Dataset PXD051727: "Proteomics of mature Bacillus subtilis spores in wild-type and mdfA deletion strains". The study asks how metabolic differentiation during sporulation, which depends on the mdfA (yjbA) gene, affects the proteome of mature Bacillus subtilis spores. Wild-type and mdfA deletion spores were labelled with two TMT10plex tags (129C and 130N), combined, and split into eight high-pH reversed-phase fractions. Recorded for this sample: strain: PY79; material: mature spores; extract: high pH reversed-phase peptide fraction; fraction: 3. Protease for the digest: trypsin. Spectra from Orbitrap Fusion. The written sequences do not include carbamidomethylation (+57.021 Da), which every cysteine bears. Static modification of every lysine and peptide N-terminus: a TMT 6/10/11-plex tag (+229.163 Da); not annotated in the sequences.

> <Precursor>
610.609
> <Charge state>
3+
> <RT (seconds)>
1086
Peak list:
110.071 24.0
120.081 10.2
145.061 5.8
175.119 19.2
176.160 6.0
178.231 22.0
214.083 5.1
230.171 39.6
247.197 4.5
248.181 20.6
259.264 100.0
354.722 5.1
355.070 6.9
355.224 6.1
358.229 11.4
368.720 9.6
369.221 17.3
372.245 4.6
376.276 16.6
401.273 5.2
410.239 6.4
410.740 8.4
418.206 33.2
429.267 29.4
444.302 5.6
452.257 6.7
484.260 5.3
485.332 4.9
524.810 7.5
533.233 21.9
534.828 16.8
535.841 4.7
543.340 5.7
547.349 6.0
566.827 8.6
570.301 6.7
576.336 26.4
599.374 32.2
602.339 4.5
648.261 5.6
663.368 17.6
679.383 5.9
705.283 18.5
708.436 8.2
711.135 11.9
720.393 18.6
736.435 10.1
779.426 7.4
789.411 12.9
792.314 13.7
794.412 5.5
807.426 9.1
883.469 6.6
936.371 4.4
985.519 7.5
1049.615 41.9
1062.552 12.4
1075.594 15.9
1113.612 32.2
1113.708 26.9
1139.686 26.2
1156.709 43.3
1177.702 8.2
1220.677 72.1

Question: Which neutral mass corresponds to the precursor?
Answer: First m/z − 1.00728, then × 3: 1828.805 Da.

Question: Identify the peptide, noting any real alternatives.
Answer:
1) QAFSGSSGSSGDN(deam)QDR [0.98]

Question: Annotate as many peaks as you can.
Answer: 120.081 = immonium F, 175.119 = y1, 230.171 = intact tag, 358.229 = b1, 401.273 = a2, 418.206 = y3, 429.267 = b2, 533.233 = y4, 576.336 = b3, 648.261 = y5, 663.368 = b4, 705.283 = y6, 720.393 = b5, 779.426 = a6, 789.411 = b6-H2O, 792.314 = y7, 807.426 = b6, 936.371 = y9

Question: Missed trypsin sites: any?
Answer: No missed cleavages.

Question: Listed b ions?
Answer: b1, b2, b3, b4, b5 and b6.

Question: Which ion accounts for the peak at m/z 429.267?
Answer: The peak at m/z 429.267 is b2: the first 2 residues (QA), charge 1+.

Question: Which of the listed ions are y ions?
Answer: y1, y3, y4, y5, y6, y7 and y9.